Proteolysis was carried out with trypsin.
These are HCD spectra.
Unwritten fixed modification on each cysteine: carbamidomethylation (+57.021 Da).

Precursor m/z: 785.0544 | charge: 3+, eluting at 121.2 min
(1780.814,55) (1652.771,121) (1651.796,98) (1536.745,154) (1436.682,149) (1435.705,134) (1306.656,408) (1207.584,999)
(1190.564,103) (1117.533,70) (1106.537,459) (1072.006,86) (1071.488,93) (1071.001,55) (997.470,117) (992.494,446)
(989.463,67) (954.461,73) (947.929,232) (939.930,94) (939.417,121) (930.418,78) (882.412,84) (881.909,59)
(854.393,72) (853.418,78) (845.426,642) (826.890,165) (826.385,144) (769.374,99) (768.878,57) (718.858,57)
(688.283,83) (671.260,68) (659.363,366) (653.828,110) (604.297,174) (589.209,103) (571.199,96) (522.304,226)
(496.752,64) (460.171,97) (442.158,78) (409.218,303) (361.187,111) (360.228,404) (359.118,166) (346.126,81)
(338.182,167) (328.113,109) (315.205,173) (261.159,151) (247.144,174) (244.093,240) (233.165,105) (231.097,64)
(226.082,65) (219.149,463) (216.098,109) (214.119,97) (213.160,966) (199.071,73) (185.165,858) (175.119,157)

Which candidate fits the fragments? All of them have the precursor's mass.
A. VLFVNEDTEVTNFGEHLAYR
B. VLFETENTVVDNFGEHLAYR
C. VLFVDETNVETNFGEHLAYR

A
How many b and y ions match? 23 for A, 14 for B and 17 for C.

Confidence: high, 99%
Ion assignments: 1207.584 is y10 | 213.160 is b2 | 185.165 is a2 | 845.426 is y7 | 219.149 is internal FV-28 | 1106.537 is y9 | 992.494 is y8 | 1306.656 is y11 | 360.228 is b3 | 659.363 is y5 | 409.218 is y3 | 244.093 is internal NE | 947.929 is y16(2+) | 522.304 is y4 | 247.144 is internal FV | 604.297 is y10(2+) | 338.182 is y2 | 359.118 is internal NED | 826.890 is y14(2+) 13C | 175.119 is y1 | 1536.745 is y13 | 261.159 is internal LF | 826.385 is y14(2+) | 1435.705 is y12 | 939.417 is y16-17(2+) | 997.470 is y17(2+) | 361.187 is internal FVN | 653.828 is y11(2+) | 216.098 is internal TN | 328.113 is internal EDT-18 | 233.165 is internal LF-28 | 1190.564 is y10-17 | 769.374 is y13(2+) 13C | 460.171 is internal NEDT | 214.119 is internal VN | 882.412 is y15-18(2+) 13C | 346.126 is internal EDT | 226.082 is internal NE-18 | 496.752 is y8(2+) | 231.097 is internal TE | 881.909 is y15-18(2+) | 768.878 is y13(2+) | 1780.814 is y15 | 1071.001 is y18(2+)